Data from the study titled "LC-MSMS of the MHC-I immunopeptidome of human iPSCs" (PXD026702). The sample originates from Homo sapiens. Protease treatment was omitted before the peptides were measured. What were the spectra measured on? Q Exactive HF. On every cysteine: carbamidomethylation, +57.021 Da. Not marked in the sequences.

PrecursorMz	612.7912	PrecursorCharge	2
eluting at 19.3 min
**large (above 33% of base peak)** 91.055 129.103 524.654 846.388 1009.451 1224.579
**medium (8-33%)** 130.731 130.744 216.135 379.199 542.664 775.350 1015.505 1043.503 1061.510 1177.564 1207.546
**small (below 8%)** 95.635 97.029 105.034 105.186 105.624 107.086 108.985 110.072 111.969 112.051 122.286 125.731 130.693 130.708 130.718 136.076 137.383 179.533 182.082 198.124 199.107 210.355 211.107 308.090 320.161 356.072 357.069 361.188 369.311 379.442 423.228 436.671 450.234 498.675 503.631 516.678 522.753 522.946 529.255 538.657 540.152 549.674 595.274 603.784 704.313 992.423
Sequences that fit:
- SKYAADRNHY (99%)
Modifications: none
Molecular formula: C53H77N17O17
Calculated monoisotopic mass: 1223.5683 Da
Precursor error: -0.4 ppm
Observed mass: 1223.568 Da
Order not shown by the fragments: S1-K2, D6-H9
Identified fragments:
- 1224.579: parent+
- 1009.451: y8+
- 846.388: y7+
- 1015.505: a9+
- 775.350: y6+
- 1043.503: b9+
- 216.135: b2+
- 379.199: b3+
- 992.423: y8-NH3+
- 704.313: y5+
- 361.188: b3-H2O+
- 136.076: imm. Y
- 198.124: b2-H2O+
- 450.234: b4+
- 110.072: imm. H
- 603.784: parent-H2O++
- 199.107: b2-NH3+
- 182.082: y1+